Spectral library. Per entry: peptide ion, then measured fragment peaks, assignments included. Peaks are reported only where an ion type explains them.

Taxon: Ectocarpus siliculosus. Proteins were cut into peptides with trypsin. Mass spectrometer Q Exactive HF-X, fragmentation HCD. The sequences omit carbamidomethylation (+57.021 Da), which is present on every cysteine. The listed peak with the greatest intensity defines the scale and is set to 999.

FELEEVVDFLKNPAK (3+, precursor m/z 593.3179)
129.102 / 158 [y1-H2O];
130.086 / 80 [y1-NH3];
147.113 / 160 [y1];
201.123 / 88 [y2-NH3];
215.139 / 249 [int EL-CO];
218.150 / 38 [y2];
225.123 / 40 [int EL-H2O];
229.119 / 79 [int EV];
241.081 / 48 [int EE-H2O];
243.134 / 345 [int EL];
249.123 / 999 [a2];
259.092 / 184 [int EE];
263.103 / 38 [int DF];
277.118 / 666 [b2];
315.203 / 232 [y3];
340.151 / 65 [int EEV-H2O];
354.165 / 50 [int ELE-H2O];
358.160 / 100 [int EEV];
362.171 / 44 [int VDF];
372.176 / 309 [int ELE];
376.186 / 36 [int DFL];
390.202 / 53 [b3];
409.250 / 54 [y7^2];
411.232 / 42 [y4-H2O];
412.219 / 33 [y4-NH3];
429.245 / 206 [y4];
466.762 / 35 [y8^2];
471.244 / 88 [int LEEV];
501.221 / 41 [int ELEE];
503.296 / 33 [int FLKN];
516.298 / 112 [y9^2];
557.340 / 152 [y5];
565.834 / 80 [y10^2];
621.352 / 62 [y11-H2O^2];
630.357 / 141 [y11^2];
670.425 / 130 [y6];
685.870 / 52 [y12-H2O^2];
686.367 / 64 [y12-NH3^2];
694.874 / 150 [y12^2];
751.416 / 240 [y13^2];
806.926 / 33 [y14-H2O^2];
815.934 / 42 [y14^2];
817.492 / 161 [y7];
932.519 / 375 [y8];
1031.586 / 307 [y9];
1130.657 / 87 [y10];
1259.702 / 69 [y11]
Confidence: confident

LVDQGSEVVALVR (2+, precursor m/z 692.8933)
101.072 / 77 [imm(Q)];
102.056 / 76 [imm(E)];
175.120 / 241 [y1];
185.165 / 999 [a2];
213.160 / 436 [b2];
215.102 / 40 [int VD];
216.098 / 41 [int DQ-CO];
244.093 / 218 [int DQ];
274.188 / 85 [y2];
301.113 / 63 [int DQG];
328.187 / 135 [b3];
387.273 / 97 [y3];
458.309 / 202 [y4];
520.302 / 64 [y10-H2O^2];
557.378 / 225 [y5];
656.448 / 168 [y6];
785.490 / 145 [y7];
872.522 / 166 [y8];
929.543 / 525 [y9];
1040.579 / 77 [y10-NH3];
1057.601 / 130 [y10];
1155.609 / 40 [y11-NH3];
1172.628 / 474 [y11]
Confidence: confident

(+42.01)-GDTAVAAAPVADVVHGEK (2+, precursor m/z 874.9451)
129.103 / 47 [y1-H2O];
147.113 / 29 [y1];
171.113 / 26 [int AV];
197.129 / 24 [int PV];
214.119 / 17 [int AAA];
215.066 / 23 [b2];
242.150 / 52 [int AVA];
268.165 / 20 [int APV];
288.119 / 49 [a3];
298.104 / 380 [b3-H2O];
313.187 / 26 [int AVAA];
316.114 / 243 [b3];
333.177 / 49 [y3];
359.156 / 19 [a4];
369.141 / 748 [b4-H2O];
383.193 / 32 [int PVAD];
387.151 / 999 [b4];
452.226 / 27 [y4-H2O];
468.208 / 29 [b5-H2O];
470.236 / 249 [y4];
482.262 / 36 [int PVADV];
486.220 / 666 [b5];
525.783 / 61 [y10^2];
539.245 / 25 [b6-H2O];
557.257 / 534 [b6];
561.306 / 19 [y11^2];
569.306 / 92 [y5];
581.328 / 33 [int PVADVV];
628.294 / 203 [b7];
668.375 / 68 [y6];
699.332 / 21 [b8];
783.400 / 42 [y7];
854.438 / 64 [y8];
953.507 / 18 [y9];
1032.550 / 27 [y10-H2O];
1050.559 / 664 [y10];
1121.596 / 245 [y11];
1192.634 / 236 [y12];
1263.670 / 314 [y13];
1362.737 / 74 [y14]
Confidence: confident